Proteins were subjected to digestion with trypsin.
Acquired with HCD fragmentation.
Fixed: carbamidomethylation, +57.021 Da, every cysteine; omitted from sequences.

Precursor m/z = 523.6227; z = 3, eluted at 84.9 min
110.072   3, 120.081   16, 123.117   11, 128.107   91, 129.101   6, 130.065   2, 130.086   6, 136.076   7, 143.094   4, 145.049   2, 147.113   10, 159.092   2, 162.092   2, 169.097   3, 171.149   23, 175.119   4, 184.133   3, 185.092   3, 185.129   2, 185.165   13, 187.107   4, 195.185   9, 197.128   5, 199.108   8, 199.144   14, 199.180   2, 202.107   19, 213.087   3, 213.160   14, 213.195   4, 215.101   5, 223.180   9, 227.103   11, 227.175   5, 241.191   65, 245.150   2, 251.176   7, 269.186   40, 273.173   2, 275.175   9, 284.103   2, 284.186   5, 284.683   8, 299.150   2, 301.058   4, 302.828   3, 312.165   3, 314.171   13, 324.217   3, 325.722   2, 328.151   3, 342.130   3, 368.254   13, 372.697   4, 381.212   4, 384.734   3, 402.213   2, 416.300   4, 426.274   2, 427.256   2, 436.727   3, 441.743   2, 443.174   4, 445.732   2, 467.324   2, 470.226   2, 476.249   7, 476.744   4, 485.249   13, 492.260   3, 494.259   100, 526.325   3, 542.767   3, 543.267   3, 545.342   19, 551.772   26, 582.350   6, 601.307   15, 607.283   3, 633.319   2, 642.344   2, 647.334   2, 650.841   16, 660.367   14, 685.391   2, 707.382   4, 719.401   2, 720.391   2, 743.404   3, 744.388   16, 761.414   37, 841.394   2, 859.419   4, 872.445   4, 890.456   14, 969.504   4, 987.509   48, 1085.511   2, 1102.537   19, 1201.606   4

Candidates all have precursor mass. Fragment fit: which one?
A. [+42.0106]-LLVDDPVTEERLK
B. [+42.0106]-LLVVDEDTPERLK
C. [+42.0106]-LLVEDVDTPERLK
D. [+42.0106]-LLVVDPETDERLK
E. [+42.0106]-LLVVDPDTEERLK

Choose D, [+42.0106]-LLVVDPETDERLK. How many b and y ions match? 10 for A, 16 for B, 10 for C, 21 for D and 18 for E.

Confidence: 0.85
Annotation:
147.113,y1
416.300,y3
545.342,y4
273.173,y4 2+
660.367,y5
761.414,y6
381.212,y6 2+
890.456,y7
445.732,y7 2+
987.509,y8
494.259,y8 2+
1102.537,y9
551.772,y9 2+
1201.606,y10
601.307,y10 2+
650.841,y11 2+
707.382,y12 2+
269.186,b2
368.254,b3
467.324,b4
582.350,b5
129.101,y1-H2O
130.086,y1-NH3
743.404,y6-H2O
744.388,y6-NH3
372.697,y6-NH3 2+
872.445,y7-H2O
436.727,y7-H2O 2+
969.504,y8-H2O
485.249,y8-H2O 2+
1085.511,y9-NH3
542.767,y9-H2O 2+
251.176,b2-H2O
128.107,a1
241.191,a2
171.149,int(VV-CO)
185.092,int(DP-CO)
185.165,int(LV-CO)
187.107,int(VD-CO)
199.108,int(PE-CO)
199.144,int(VV)
213.087,int(DP)
213.160,int(LV)
215.101,int(VD)
227.103,int(PE)
314.171,int(VVD)
328.151,int(PET)
342.130,int(DPE)
427.256,int(LVVD)
443.174,int(DPET)
543.267,y9-H2O 2+ 13C